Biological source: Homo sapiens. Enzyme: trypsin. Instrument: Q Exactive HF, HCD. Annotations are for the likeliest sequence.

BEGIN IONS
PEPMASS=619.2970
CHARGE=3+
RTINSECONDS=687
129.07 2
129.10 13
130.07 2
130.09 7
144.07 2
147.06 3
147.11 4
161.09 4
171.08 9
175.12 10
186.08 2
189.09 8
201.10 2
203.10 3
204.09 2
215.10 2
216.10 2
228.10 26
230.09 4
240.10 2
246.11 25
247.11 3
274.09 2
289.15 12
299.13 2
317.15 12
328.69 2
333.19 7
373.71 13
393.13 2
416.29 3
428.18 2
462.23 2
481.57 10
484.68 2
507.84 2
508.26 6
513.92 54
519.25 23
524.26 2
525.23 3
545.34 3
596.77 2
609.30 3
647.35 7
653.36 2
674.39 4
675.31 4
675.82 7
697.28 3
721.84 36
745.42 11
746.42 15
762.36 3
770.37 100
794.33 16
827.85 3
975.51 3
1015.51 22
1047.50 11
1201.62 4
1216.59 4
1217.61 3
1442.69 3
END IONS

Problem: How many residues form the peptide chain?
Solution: 19 amino acid residues.

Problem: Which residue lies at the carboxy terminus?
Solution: R (arginine).

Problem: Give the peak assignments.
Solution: 175.12 y1, 333.19 y3, 462.23 y4, 519.25 y5, 647.35 y6, 746.42 y7, 373.71 y7 2+, 1015.51 y10, 508.26 y10 2+, 1216.59 y12, 1442.69 y14, 721.84 y14 2+, 770.37 y15 2+, 189.09 b2, 246.11 b3, 317.15 b4, 171.08 b2-H2O, 228.10 b3-H2O, 299.13 b4-H2O, 161.09 a2, 289.15 a4, 129.07 internal-GA, 215.10 internal-DV, 216.10 internal-SGA, 428.18 internal-PESN, 525.23 internal-PPESN

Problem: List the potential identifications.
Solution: TSGAPPESNPGDVKGEGTR
Chance of being right: 99%

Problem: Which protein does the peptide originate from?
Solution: Neurofascin (NFASC, O94856), residues 722 to 740.

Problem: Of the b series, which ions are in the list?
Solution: b2, b3 and b4.